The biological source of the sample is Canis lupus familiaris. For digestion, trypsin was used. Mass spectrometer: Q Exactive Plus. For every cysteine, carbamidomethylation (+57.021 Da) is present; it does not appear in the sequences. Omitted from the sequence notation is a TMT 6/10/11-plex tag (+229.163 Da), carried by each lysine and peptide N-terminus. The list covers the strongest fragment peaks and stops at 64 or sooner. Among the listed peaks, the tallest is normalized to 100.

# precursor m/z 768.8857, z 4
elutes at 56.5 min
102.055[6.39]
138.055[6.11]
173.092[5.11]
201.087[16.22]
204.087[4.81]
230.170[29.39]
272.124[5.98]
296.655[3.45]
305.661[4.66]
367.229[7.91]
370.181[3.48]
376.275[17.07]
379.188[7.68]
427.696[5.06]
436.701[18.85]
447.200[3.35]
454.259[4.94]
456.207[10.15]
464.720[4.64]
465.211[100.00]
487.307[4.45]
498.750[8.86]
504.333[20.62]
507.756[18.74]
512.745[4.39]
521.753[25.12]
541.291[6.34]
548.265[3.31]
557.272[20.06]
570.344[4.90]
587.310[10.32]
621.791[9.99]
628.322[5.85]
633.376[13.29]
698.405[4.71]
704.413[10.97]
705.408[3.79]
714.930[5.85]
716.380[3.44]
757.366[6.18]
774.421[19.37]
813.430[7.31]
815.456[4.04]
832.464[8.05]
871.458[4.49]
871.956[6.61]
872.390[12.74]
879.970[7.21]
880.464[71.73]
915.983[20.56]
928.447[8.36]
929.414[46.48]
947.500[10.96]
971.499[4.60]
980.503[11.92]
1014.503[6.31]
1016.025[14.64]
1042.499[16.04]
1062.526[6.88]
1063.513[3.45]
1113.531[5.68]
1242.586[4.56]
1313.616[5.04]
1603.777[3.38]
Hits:
1. HSSSEDGLAEAPDKQN(deam)DQAEQK: 0.98
Error: -3.7 ppm | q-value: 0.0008 | Precursor neutral mass: 3071.514 Da | Residues whose order the peaks leave open: P12-D13, K14-Q15
Annotated peaks: [(376.275, "y1"), (504.333, "y2"), (633.376, "y3"), (704.413, "y4"), (832.464, "y5"), (947.500, "y6"), (1062.526, "y7"), (774.421, "y9++"), (880.464, "y11++"), (587.310, "y11+++"), (915.983, "y12++"), (980.503, "y13++"), (1016.025, "y14++"), (367.229, "b1"), (454.259, "b2"), (541.291, "b3"), (628.322, "b4"), (757.366, "b5"), (379.188, "b5++"), (872.390, "b6"), (436.701, "b6++"), (929.414, "b7"), (465.211, "b7++"), (1042.499, "b8"), (521.753, "b8++"), (1113.531, "b9"), (557.272, "b9++"), (1242.586, "b10"), (621.791, "b10++"), (1313.616, "b11"), (1063.513, "b16++"), (487.307, "y2-NH3"), (871.458, "y11-H2O++"), (871.956, "y11-NH3++"), (971.499, "y13-H2O++"), (305.661, "b4-H2O++"), (370.181, "b5-H2O++"), (427.696, "b6-H2O++"), (456.207, "b7-H2O++"), (512.745, "b8-H2O++"), (548.265, "b9-H2O++"), (1014.503, "a8"), (173.092, "int(AE-CO)"), (201.087, "int(AE)"), (272.124, "int(AEA)"), (570.344, "int(PDK)"), (698.405, "int(PDKQ)"), (716.380, "int(DKQN(deam))"), (813.430, "int(PDKQN(deam))"), (102.055, "immonium E"), (230.170, "whole tag")]